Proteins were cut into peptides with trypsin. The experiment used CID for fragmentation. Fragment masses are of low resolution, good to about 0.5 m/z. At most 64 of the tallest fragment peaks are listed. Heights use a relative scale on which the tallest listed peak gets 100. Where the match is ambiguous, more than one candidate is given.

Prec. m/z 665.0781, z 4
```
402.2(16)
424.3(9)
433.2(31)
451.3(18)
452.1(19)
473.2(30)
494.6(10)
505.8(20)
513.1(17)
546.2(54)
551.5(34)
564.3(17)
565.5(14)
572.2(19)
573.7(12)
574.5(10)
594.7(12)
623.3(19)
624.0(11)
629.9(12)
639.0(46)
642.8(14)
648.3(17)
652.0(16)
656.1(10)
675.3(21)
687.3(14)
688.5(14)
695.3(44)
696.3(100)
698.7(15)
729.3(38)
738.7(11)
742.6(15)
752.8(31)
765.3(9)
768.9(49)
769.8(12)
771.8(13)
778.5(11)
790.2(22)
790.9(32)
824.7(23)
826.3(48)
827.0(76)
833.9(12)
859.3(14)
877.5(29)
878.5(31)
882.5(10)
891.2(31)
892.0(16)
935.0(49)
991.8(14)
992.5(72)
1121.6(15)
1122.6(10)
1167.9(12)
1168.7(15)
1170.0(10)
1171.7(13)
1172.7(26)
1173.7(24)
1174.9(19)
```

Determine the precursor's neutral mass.
Result 2656.283 Da; calc: (m/z − 1.00728) × 4.

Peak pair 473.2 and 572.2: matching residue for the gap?
The residue matching the gap of 99.0 is valine (V), residue mass 99.1.

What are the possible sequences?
{"[+304.2054]-QLEDSEDFLEHWHDVAGGIR": "99%"}

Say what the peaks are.
402.2 -> y4, 433.2 -> b1, 473.2 -> y5, 505.8 -> y9++, 513.1 -> y13+++, 546.2 -> b2, 551.5 -> y14+++, 572.2 -> y6, 639.0 -> y11++, 675.3 -> b3, 687.3 -> y7, 695.3 -> y12++, 696.3 -> b14+++, 729.3 -> b15+++, 752.8 -> b16+++, 768.9 -> y13++, 790.9 -> b18+++, 824.7 -> b11++ or y8, 826.3 -> y14++, 859.3 -> b5-H2O, 877.5 -> b5, 891.2 -> y15++, 991.8 -> y17++, 1121.6 -> b7, 1122.6 -> b7 iso1